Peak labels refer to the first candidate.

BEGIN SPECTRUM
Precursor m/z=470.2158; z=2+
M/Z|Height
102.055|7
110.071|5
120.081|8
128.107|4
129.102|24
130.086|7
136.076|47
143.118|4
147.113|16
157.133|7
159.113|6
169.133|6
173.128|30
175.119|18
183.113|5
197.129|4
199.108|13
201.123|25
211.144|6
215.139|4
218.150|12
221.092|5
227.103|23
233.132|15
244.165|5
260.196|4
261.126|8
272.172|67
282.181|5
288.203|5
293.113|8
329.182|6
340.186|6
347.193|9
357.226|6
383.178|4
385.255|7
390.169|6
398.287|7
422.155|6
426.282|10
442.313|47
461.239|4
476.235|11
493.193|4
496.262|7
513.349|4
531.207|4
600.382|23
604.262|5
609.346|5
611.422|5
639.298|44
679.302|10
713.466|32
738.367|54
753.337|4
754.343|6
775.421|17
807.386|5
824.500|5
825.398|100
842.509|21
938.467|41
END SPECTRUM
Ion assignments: [(175.12, "y1"), (272.17, "y2"), (679.30, "y5"), (261.13, "b2"), (390.17, "b3"), (197.13, "b2-64"), (604.26, "b5-64"), (233.13, "a2"), (102.06, "immonium E"), (136.08, "immonium Y")]
Interpretation: M(ox)LEYDPR (confidence 0.95)
PTMs: oxidation on M1; Theoretical neutral mass: 938.4168 Da; Share of listed intensity explained: 20%; Backbone bonds with an ion: 4 of 6; Neutral mass: 938.417 Da; Stretches of unproven order: M1-L2, Y4-D5

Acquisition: Material from Nicotiana benthamiana was analysed. Conditions of this sample: material: leaf nuclear fractions and isolated Cajal bodies; extract: fluorescence-activated sorted nuclei and particles, crosslink reversed; method: label-free, Orbitrap Exploris 480, top20 HCD; pooled peak list. Proteins were digested with trypsin. Note that fragments of known charge are reported as if singly charged.